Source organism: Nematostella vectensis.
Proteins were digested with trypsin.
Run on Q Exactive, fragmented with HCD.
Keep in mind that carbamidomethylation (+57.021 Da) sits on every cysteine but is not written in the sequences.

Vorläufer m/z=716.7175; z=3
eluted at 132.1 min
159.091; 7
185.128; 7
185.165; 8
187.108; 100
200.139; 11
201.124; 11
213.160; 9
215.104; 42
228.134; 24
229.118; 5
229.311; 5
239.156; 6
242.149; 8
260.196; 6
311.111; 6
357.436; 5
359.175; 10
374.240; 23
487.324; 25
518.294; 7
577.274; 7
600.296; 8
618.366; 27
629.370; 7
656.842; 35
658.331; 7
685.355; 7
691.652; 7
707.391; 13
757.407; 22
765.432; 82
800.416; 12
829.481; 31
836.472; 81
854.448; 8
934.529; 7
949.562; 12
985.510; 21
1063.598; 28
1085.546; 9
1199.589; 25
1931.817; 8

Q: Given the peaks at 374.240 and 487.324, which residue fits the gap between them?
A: Observed difference: 113.084. Matching residue: leucine or isoleucine (L/I). Residue mass: 113.084.

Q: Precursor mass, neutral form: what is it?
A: 2147.131 Da, from (m/z − 1.00728) × 3.

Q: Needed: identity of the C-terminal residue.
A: Residue: lysine (K).

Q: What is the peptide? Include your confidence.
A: DVSDKLVQEANLAFMLNIK
Confidence: 99%
Close rivals: none

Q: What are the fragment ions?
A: 260.196: y2, 374.240: y3, 487.324: y4, 618.366: y5, 765.432: y6, 836.472: y7, 949.562: y8, 1063.598: y9, 215.104: b2, 658.331: b6, 757.407: b7, 1085.546: b10, 1199.589: b11, 600.296: b11 2+, 656.842: b12 2+, 187.108: a2, 185.128: internal-LA, 185.165: internal-LV-CO, 200.139: internal-VQ-CO, 213.160: internal-LV, 228.134: internal-VQ, 359.175: internal-MLN

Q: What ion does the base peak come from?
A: The m/z 187.108 peak is a2, meaning the first 2 residues (DV), charge 1+, minus CO.

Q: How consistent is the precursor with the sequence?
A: The expected m/z is 716.7172, making the error +0.5 ppm.

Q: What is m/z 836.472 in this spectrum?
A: m/z 836.472 = y7; the last 7 residues (AFMLNIK), charge 1+.